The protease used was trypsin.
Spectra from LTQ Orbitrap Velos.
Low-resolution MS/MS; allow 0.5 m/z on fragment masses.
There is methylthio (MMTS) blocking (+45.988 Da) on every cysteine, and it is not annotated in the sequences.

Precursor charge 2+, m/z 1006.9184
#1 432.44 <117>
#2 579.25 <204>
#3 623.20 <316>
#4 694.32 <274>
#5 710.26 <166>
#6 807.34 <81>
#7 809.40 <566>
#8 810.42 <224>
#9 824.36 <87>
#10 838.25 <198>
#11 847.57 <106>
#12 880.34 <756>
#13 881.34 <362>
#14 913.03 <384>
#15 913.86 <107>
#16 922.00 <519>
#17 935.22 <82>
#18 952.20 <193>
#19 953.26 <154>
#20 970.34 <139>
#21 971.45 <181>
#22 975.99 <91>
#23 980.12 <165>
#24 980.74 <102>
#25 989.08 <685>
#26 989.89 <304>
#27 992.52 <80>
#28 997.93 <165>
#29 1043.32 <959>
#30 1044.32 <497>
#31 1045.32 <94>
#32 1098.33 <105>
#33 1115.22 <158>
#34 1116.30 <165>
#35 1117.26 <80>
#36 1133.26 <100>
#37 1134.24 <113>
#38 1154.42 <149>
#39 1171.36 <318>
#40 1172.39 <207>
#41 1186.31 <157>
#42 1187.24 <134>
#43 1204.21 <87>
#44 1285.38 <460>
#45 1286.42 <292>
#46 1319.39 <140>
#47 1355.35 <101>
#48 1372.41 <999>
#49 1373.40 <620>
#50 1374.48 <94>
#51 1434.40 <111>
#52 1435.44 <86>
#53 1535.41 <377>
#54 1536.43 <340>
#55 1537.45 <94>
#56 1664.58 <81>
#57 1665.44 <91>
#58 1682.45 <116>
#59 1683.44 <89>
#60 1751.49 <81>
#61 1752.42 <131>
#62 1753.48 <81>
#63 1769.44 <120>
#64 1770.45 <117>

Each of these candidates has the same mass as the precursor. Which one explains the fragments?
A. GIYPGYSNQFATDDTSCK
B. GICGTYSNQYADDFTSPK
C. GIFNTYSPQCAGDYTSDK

Option: B; peptide: GICGTYSNQYADDFTSPK. Matched b and y ions stand at 2 for A, 19 for B and 7 for C.

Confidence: 0.99
Peak identities: y12 = 1372.41, y9 = 1043.32, y8 = 880.34, y12 M+1 = 1373.40, y7 = 809.40, y16²⁺ = 922.00, y9 M+1 = 1044.32, y11 = 1285.38, y13 = 1535.41, y8 M+1 = 881.34, y13 M+1 = 1536.43, y10 = 1171.36, b6-H2O = 623.20, y11 M+1 = 1286.42, y6 = 694.32, y7 M+1 = 810.42, y10 M+1 = 1172.39, y5 = 579.25, b9-H2O = 952.20, b7-H2O = 710.26, b10-NH3 = 1116.30, parent-H2O²⁺ = 997.93, b10-H2O = 1115.22, b11-H2O = 1186.31, y10-NH3 = 1154.42, b12 = 1319.39, b9 = 970.34, b11-H2O M+1 = 1187.24, b16-NH3 = 1752.42, b16 = 1769.44, b16 M+1 = 1770.45, b15 = 1682.45, b13 = 1434.40, y15²⁺ = 847.57, y12-NH3 = 1355.35, b10 = 1133.26, b15-NH3 = 1665.44, b15 M+1 = 1683.44, b8-H2O = 824.36, b11 = 1204.21, b13 M+1 = 1435.44, b16-NH3 M+1 = 1753.48, b16-H2O = 1751.49, b15-H2O = 1664.58, b10-NH3 M+1 = 1117.26